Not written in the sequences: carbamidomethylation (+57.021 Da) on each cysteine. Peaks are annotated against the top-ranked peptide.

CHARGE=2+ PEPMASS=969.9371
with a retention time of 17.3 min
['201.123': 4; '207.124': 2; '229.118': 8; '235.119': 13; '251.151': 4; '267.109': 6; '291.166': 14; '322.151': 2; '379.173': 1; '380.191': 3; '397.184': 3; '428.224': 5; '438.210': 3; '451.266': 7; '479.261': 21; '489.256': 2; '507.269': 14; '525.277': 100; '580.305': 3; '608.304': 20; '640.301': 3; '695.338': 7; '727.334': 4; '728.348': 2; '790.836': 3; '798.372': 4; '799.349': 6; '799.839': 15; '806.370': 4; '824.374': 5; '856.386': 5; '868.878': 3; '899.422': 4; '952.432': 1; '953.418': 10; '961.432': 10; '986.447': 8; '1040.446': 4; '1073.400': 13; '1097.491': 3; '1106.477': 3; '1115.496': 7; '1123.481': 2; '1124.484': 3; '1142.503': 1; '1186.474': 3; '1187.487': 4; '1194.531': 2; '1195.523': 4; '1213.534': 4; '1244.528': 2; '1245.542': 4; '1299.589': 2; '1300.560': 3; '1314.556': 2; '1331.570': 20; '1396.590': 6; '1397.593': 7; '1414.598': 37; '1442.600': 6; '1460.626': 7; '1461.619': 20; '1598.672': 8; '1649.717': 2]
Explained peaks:
201.12 a2+
207.12 int(PH-CO)
229.12 b2+
235.12 int(PH)
251.15 int(LH)
267.11 int(HE)
291.17 y3+
322.15 int(PHS)
379.17 int(PHSG)
380.19 int(LHE)
428.22 y4+
451.27 a4+
479.26 b4+
507.27 y5-H2O+
525.28 y5+
580.31 a5+
608.30 b5+
640.30 y6+
695.34 b6+
727.33 y7+
790.84 y15-NH3++
798.37 y8+
799.35 y15++
806.37 b7-H2O+
824.37 b7+
899.42 y9+
953.42 b8+
961.43 precursor-NH3++
986.45 y10+
1040.45 b9+
1097.49 y11-H2O+
1115.50 y11+
1123.48 b10-H2O+
1124.48 b10-H2O+ M+1
1194.53 b11-H2O+
1244.53 y12+
1314.56 y13-NH3+
1331.57 y13+
1396.59 b13-H2O+
1397.59 b13-H2O+ M+1
1414.60 b13+
1442.60 y14-H2O+
1460.63 y14+
Sequences that fit:
- DILHESEESTASDPHSGK: 99%
Modifications: none; Theoretical neutral mass: 1937.8603 Da; Mass error: -0.3 ppm; Explained intensity: 79%; Species: Sordaria macrospora; Residues whose order the peaks leave open: D1-I2, S16-K18

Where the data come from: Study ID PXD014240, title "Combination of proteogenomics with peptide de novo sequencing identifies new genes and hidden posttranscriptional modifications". Species sampled: Sordaria macrospora. Sample details: strain: R19027 (wild type); genotype: wild type; genome: PRJNA391581; material: mycelium; time: 7 days; medium: BMM liquid medium; method: trypsin digestion, pH 8. The digest was prepared with trypsin.